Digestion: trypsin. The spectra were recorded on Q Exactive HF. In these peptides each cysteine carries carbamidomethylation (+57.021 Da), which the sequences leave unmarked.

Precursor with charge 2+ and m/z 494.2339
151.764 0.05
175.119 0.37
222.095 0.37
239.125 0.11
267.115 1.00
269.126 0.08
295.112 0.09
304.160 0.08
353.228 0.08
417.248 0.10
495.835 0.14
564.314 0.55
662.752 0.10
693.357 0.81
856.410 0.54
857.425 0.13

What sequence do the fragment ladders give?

The precursor m/z of 494.2339 at charge 2+ translates to a neutral mass of 986.453 Da.

y ions, from the C-terminus, starting at water plus a proton (19.018):
y1 175.119: +156.101 = R
y2 304.160: +129.041 = E
y3 417.248: +113.088 = L/I
y4 564.314: +147.066 = F
y5 693.357: +129.043 = E
y6 856.410: +163.053 = Y
Last y -> MH+ (whole peptide): 131.05 = M

Matched peptide: MYEFIER. Calculated mass: 986.453 Da. Caveat: nothing in these steps tells L from I.

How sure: 0.99
Peak annotations: 267.115: a2 | 693.357: y5 | 564.314: y4 | 856.410: y6 | 175.119: y1 | 417.248: y3 | 295.112: b2 | 304.160: y2